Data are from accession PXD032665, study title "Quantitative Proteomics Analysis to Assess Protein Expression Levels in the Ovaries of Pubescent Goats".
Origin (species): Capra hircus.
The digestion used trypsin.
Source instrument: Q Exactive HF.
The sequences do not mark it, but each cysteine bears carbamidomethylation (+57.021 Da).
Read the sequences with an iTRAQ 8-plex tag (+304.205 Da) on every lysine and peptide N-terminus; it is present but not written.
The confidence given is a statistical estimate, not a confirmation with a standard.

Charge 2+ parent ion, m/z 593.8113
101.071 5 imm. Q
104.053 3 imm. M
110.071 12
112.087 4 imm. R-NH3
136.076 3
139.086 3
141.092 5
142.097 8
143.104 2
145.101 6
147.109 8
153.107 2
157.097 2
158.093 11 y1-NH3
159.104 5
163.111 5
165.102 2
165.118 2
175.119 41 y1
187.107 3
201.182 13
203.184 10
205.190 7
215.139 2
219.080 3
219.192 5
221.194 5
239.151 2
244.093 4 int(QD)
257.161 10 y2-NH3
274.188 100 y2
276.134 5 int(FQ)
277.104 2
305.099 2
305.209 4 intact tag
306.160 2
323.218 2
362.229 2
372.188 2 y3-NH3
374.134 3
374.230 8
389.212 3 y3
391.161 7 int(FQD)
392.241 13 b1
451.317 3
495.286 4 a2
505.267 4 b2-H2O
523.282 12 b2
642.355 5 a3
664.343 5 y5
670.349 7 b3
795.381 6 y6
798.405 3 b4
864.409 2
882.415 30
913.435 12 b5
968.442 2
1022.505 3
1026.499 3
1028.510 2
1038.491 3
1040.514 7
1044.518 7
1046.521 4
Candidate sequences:
  SMFQDVR, high, 99%
Modifications: only the fixed ones; Elemental formula: C44[13C]7H83N14[15N]O15S; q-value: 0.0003; Measured neutral mass: 1185.608 Da; Order not fixed by the main ion series: none